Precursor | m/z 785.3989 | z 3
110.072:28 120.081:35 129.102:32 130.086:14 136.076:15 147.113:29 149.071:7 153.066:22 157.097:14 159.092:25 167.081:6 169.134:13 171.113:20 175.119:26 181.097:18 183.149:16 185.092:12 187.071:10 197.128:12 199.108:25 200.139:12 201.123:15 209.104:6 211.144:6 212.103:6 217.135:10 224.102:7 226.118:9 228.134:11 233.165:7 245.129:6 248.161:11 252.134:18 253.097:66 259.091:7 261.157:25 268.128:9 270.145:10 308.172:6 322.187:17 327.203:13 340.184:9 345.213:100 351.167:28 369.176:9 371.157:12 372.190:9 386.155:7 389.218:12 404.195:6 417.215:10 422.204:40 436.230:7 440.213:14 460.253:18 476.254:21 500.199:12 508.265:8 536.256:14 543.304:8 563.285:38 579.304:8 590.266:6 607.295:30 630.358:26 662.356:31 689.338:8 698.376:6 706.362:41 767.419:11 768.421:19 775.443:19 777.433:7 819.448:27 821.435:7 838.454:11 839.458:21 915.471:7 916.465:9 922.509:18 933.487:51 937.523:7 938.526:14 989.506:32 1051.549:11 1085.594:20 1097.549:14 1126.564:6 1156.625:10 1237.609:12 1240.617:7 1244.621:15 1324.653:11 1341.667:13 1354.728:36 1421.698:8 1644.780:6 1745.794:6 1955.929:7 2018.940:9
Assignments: imm H = 110.072, imm F = 120.081, y1-18 = 129.102, y1-17 = 130.086, y1 = 147.113, y2 = 248.161, internal HAV = 308.172, internal LHA = 322.187, y3-18 = 327.203, y3 = 345.213, internal PSGE = 371.157, internal NLHA = 436.230, y4 = 476.254, internal PSGEE = 500.199, a5 = 508.265, b5 = 536.256, y5 = 563.285, a6 = 579.304, b6-17 = 590.266, b6 = 607.295, y6 = 662.356, b7-17 = 689.338, b7 = 706.362, y7 = 775.443, b8 = 819.448, b9-18 = 915.471, b9-17 = 916.465, y8 = 922.509, b9 = 933.487, y9 = 1051.549, y11 = 1237.609, y12 = 1324.653, y13 = 1421.698
Possible peptides: {"GNNLHAVINPSGEEFLVSMPTK": "near certain, 99%"}
Share of listed intensity explained: 42%
Bond coverage: 16 of 21
Neutral mass: 2353.175 Da
Order not shown by the fragments: G1-H5, G12-E13

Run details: Species listed for the study: Spodoptera frugiperda and Trichoplusia ni. Recorded for this sample: strain: Sf21; material: cells; extract: tryptic peptides, high pH reversed-phase prefractionated; method: MaxQuant Andromeda peak list, HCD FTMS. The peptides come from proteins digested with trypsin. These are deconvoluted peaks, so an ion of higher charge, the precursor included, can appear at its 1+ m/z.